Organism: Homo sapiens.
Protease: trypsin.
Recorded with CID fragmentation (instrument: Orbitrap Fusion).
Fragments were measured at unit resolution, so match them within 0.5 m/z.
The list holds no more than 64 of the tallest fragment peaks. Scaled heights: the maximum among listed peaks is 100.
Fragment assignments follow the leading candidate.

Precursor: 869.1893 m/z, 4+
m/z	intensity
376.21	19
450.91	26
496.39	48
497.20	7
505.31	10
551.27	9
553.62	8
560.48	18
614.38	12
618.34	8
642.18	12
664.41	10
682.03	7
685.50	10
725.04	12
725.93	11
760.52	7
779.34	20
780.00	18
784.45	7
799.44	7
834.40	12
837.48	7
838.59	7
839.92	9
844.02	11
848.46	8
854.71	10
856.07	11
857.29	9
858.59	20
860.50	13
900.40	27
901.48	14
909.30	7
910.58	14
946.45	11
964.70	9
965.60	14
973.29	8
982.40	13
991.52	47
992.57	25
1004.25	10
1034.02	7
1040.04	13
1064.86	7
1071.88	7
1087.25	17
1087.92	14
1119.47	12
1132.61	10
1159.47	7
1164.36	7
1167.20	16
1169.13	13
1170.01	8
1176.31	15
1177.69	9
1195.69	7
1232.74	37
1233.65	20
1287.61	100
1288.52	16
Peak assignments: 376.21 (y1) | 496.39 (y6++) | 505.31 (y2) | 560.48 (y7++) | 614.38 (b4) | 618.34 (y3) | 685.50 (b5) | 725.04 (b13-H2O++) | 760.52 (b14-H2O++) | 799.44 (b6) | 837.48 (y11++) | 900.40 (b7 or b16++) | 991.52 (y6) | 992.57 (y6 isotope) | 1004.25 (y14++) | 1119.47 (y7) | 1177.69 (b20++) | 1232.74 (b21-H2O++)
Sequences that fit:
1) (+229.16)-VSVVANTPSGPVEAFDFDEYQPEM(+15.99)LEK(+229.16) picked at isotope +1, probability 0.90
Formula: C150[13C]8H240N32[15N]2O51S; Backbone bonds with an ion: 10 of 26; Protein's organism: Homo sapiens; Neutral mass: 3472.728 Da (M+1 peak); Residues the ladder does not order: V1-V4, T7-E13, A14-D16, F17-Y20, P22-M24